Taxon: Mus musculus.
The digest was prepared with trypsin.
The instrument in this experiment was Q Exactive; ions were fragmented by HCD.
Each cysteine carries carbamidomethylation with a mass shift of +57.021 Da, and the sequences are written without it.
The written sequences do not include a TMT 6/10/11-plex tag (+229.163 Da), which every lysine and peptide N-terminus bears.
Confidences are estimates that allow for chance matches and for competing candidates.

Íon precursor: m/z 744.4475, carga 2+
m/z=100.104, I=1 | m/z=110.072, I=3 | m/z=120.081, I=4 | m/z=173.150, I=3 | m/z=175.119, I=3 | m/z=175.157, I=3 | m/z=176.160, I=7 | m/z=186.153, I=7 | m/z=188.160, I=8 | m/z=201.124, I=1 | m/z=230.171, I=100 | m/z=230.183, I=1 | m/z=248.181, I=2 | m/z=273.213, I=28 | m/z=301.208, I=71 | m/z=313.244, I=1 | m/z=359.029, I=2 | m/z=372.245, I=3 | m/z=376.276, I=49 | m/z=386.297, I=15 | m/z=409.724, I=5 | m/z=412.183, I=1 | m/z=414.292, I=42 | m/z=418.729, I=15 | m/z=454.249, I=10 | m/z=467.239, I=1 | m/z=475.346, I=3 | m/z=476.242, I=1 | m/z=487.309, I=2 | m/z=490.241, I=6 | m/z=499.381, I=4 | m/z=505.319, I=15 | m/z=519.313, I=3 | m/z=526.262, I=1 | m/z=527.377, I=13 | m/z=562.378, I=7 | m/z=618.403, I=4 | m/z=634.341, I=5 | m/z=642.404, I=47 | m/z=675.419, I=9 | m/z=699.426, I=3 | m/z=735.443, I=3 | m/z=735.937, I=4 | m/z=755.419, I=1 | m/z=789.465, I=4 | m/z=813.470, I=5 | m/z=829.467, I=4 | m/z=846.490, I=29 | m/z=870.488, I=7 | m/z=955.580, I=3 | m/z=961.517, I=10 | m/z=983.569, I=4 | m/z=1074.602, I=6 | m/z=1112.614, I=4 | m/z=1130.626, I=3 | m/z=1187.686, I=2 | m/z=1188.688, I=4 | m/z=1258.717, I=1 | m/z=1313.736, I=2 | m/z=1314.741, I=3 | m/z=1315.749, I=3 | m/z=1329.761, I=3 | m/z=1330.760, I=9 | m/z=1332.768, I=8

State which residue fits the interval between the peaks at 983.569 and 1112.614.
gap=129.045; residue=glutamate (E); residue mass=129.043

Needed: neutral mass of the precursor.
From (m/z − 1.00728) × 2 we get 1486.880 Da.

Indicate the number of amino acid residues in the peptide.
The peptide has 10 residues.

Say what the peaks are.
y1 (376.28), y2 (505.32), y3 (618.40), y4 (675.42), y5 (789.47), y6 (846.49), y7 (961.52), y8 (1074.60), y9 (1187.69), b1 (301.21), b2 (414.29), b3 (527.38), b4 (642.40), b5 (699.43), b6 (813.47), b7 (870.49), b8 (983.57), b9 (1112.61), y2-H2O (487.31), y6-NH3 (829.47), a1 (273.21), a2 (386.30), a3 (499.38), a8 (955.58), p-H2O^2 (735.44), p-NH3^2 (735.94), cleaved tag (230.17)

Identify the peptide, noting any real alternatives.
AILDGNGLEK [secure, 99%]

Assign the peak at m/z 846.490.
It is y6 at m/z 846.490: the last 6 residues (GNGLEK), charge 1+.

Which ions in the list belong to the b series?
b1, b2, b3, b4, b5, b6, b7, b8 and b9.